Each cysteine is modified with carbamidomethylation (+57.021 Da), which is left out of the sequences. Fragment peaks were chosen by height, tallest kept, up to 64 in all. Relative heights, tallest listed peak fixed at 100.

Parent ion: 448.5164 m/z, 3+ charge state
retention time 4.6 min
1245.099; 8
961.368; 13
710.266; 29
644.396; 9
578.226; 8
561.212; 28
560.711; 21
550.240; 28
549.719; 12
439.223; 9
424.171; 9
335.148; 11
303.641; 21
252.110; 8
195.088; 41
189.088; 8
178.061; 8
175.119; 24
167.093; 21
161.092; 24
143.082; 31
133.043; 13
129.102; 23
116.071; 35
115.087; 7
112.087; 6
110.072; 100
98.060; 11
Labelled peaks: 175.119: y1, 335.148: y2, 550.240: y4, 710.266: y5, 424.171: y6^2, 961.368: y8, 549.719: y9^2, 578.226: y10^2, 189.088: b2, 161.092: a2, 167.093: internal GH-CO, 195.088: internal GH, 252.110: internal GHG, 110.072: imm(H), 112.087: imm(R-NH3), 133.043: imm(C(cam))
Possible sequences:
- STGHGGHCTNCR (confidence 99%)
Modifications: only the fixed ones
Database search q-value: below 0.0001
From protein: Laminin subunit gamma-1 (Lamc1, P02468)
Protein's organism: Mus musculus
Precursor neutral mass: 1342.527 Da
Residues whose order the peaks leave open: S1-T2, T9-N10

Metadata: The biological material was derived from Mus musculus. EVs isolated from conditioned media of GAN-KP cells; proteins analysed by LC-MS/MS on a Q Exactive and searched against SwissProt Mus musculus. The sample: strain: GAN-KP gastric cancer cells; material: extracellular vesicles from conditioned medium. Proteins were cut into peptides with trypsin. MS instrument: Q Exactive.